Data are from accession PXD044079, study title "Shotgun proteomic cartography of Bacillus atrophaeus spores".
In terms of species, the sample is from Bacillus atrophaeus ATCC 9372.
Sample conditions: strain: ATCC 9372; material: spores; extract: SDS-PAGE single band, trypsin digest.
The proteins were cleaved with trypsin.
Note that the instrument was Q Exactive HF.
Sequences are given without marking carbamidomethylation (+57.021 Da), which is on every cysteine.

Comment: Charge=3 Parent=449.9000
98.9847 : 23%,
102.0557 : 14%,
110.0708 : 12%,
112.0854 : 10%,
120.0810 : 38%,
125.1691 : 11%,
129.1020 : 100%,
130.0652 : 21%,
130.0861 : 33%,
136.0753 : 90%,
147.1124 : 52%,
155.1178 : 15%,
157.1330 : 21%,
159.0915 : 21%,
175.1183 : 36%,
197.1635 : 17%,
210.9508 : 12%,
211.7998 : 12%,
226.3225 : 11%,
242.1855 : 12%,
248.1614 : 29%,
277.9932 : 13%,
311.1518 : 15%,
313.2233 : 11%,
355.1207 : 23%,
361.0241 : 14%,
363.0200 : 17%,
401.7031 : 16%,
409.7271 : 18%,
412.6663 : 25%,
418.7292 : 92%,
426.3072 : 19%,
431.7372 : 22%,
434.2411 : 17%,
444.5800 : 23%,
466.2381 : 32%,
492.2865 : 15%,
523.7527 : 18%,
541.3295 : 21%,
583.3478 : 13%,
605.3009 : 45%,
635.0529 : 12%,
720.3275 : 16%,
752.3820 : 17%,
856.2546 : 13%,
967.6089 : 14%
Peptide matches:
  KIALDSDGNWTK | 99%
Theoretical neutral mass: 1346.6830 Da | Intensity explained: 33% | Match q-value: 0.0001 | From protein: Glycine--tRNA ligase beta subunit (glyS, A0ABM5LYU8) | Protein positions: 78-89 | Precursor neutral mass: 1346.678 Da | Order taken from the database: K1-I2, G8-N9
Peak annotations: [(147.1124, "y1"), (248.1614, "y2"), (434.2411, "y3"), (605.3009, "y5"), (720.3275, "y6"), (242.1855, "b2"), (313.2233, "b3"), (426.3072, "b4"), (541.3295, "b5"), (129.1020, "y1-H2O"), (130.0861, "y1-NH3"), (159.0915, "imm W")]